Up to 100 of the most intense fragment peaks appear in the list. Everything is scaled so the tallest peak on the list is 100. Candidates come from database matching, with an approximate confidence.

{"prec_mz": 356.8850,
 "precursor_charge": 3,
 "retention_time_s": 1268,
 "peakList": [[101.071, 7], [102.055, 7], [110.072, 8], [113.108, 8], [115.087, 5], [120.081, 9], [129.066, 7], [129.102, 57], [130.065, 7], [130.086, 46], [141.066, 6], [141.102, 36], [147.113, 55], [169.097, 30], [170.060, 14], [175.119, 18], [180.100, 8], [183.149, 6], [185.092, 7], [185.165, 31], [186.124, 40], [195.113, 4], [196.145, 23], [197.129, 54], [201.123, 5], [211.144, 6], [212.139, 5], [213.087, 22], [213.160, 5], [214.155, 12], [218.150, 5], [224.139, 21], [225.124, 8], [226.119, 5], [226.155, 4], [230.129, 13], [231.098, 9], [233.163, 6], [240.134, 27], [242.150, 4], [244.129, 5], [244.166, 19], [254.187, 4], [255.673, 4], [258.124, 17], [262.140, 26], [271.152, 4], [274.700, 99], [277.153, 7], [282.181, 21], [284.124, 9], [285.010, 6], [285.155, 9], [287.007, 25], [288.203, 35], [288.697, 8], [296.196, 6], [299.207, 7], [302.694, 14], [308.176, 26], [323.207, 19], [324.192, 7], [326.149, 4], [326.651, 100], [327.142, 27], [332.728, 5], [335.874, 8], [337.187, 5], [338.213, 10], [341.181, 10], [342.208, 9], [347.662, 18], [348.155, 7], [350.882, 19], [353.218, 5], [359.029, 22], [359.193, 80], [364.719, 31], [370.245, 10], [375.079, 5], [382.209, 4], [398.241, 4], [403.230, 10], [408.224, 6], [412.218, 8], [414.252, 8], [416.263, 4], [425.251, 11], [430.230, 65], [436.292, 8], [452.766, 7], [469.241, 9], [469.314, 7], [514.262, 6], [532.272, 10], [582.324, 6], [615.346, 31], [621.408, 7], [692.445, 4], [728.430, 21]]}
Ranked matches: {"QLVLK[+57.0215]APDK": 0.90}
PTMs: carbamidomethylation on K5; Theoretical neutral mass: 1067.6339 Da; Error: -0.7 ppm; Share of listed intensity explained: 39%; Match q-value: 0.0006; Organism: Homo sapiens; Neutral mass: 1067.633 Da; Order not shown by the fragments: Q1-L2
Matched peaks: 147.113: y_1, 262.140: y_2, 359.193: y_3, 180.100: y_3^2, 430.230: y_4, 615.346: y_5, 308.176: y_5^2, 728.430: y_6, 364.719: y_6^2, 414.252: y_7^2, 242.150: b_2, 129.102: y_1-H2O, 130.086: y_1-NH3, 244.129: y_2-H2O, 341.181: y_3-H2O, 412.218: y_4-H2O, 224.139: b_2-H2O, 225.124: b_2-NH3, 323.207: b_3-H2O, 324.192: b_3-NH3, 436.292: b_4-H2O, 621.408: b_5-H2O, 692.445: b_6-H2O, 452.766: b_8-H2O^2, 101.071: a_1, 214.155: a_2, 350.882: precursor-H2O^3, 284.124: internal APD, 370.245: internal LK[+57.0215]A, 469.241: internal K[+57.0215]APD, 469.314: internal VLK[+57.0215]A

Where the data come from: Species listed for the study: Homo sapiens and Mycobacterium tuberculosis H37Rv. Proof-of-concept study testing whether pulmonary tuberculosis can be diagnosed from exhaled breath condensate (EBC) by detecting Mycobacterium tuberculosis lipids, lipoarabinomannan and proteins. Label-free proteomics compared individual EBCs from smear-positive adult TB patients and culture- or smear-positive children with healthy adults, healthy children and adults with bacterial pneumonia, and followed some children during anti-TB treatment. Conditions of this sample: material: exhaled breath condensate; extract: total protein, trypsin digest. Proteolytic enzyme: trypsin. Measurements were performed with Q Exactive HF-X as the instrument.